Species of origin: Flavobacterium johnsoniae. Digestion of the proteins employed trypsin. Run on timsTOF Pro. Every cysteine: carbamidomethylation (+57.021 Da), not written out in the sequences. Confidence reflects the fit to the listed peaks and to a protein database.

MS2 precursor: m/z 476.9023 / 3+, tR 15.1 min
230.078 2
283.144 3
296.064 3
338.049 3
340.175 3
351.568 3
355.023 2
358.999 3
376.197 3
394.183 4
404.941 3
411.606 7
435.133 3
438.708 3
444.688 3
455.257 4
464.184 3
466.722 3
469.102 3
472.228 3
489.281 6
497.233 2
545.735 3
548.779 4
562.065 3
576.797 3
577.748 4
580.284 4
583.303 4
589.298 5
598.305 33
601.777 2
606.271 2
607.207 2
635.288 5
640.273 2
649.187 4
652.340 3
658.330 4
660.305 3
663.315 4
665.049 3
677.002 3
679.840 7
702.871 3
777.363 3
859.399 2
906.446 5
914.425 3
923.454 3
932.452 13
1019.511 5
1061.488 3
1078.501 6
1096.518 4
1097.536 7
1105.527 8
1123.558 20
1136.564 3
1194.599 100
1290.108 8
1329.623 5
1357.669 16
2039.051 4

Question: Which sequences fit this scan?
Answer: AYASNRNYLSNR, firm, 99%

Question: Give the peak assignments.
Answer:
376.197  y3
472.228  int. SNRN
489.281  y4
589.298  y10-NH3++
652.340  y5
663.315  b6
777.363  b7
1019.511  y8-NH3
1123.558  y9
1194.599  y10
1357.669  y11

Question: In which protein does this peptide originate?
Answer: Vitellogenin II (SAMN05444388_102518, A0A1M5JG88), residues 203 to 214.